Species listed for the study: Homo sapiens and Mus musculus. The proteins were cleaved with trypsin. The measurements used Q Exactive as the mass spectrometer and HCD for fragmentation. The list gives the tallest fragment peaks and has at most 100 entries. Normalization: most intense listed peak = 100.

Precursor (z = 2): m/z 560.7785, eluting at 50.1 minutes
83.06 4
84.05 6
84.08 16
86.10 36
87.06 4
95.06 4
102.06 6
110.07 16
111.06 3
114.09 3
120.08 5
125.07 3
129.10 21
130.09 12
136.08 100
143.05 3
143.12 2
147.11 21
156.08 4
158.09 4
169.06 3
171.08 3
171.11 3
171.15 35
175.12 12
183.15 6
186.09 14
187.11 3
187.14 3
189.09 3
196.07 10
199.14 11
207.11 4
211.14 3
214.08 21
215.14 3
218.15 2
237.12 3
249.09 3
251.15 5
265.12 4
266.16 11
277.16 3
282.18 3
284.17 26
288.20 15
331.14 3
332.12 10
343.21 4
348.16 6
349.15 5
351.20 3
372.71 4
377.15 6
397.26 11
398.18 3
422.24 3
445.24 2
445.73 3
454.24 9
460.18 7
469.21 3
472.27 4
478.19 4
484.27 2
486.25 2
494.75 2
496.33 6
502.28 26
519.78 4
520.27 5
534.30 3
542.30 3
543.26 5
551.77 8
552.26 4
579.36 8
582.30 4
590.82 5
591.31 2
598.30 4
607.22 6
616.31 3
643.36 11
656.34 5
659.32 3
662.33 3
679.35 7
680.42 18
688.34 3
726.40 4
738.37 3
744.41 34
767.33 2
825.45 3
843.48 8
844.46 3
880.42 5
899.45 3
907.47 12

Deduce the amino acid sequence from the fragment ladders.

The 2+ precursor at m/z 560.7785 corresponds to a neutral mass of 1119.542 Da.

y ions: C-terminus first, starting mass water plus a proton (19.018):
y1 147.11: +128.09 = K
y2 284.17: +137.06 = H
y3 397.26: +113.09 = L/I
y4 496.33: +99.07 = V
y5 643.36: +147.03 = M(+15.99)
y6 744.41: +101.05 = T
y7 907.47: +163.06 = Y
Remainder from the last y ion to MH+: 213.08 = a gap (residues unknown)

We read the b series from the N-terminus, starting from a proton (1.007):
b1 143.05: +142.04 = N with the terminal +27.99
b2 214.08: +71.03 = A
b3 377.15: +163.07 = Y
b4 478.19: +101.04 = T

The peptide [Formyl]-NAYTM[Oxidation]VLHK is the match, with a theoretical mass of 1119.538 Da. Note that the steps do not separate L from I.

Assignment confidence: very likely, 90%
Identified fragments: {"147.11": "y(1)", "284.17": "y(2)", "397.26": "y(3)", "496.33": "y(4)", "643.36": "y(5)", "744.41": "y(6)", "372.71": "y(6)++", "907.47": "y(7)", "454.24": "y(7)++", "143.05": "b(1)", "214.08": "b(2)", "377.15": "b(3)", "478.19": "b(4)", "129.10": "y(1)-H2O", "130.09": "y(1)-NH3", "266.16": "y(2)-H2O", "579.36": "y(5)-CH4SO", "680.42": "y(6)-CH4SO", "726.40": "y(6)-H2O", "843.48": "y(7)-CH4SO", "422.24": "y(7)-CH4SO++", "445.24": "y(7)-H2O++", "196.07": "b(2)-H2O", "460.18": "b(4)-H2O", "607.22": "b(5)-H2O", "186.09": "a(2)", "349.15": "a(3)", "551.77": "prec-H2O++", "552.26": "prec-NH3++", "237.12": "int. YT-CO", "249.09": "int. TM[Oxidation]", "251.15": "int. LH", "265.12": "int. YT", "348.16": "int. TM[Oxidation]V", "84.08": "immonium K-NH3", "86.10": "immonium L/I", "87.06": "immonium N", "110.07": "immonium H", "136.08": "immonium Y"}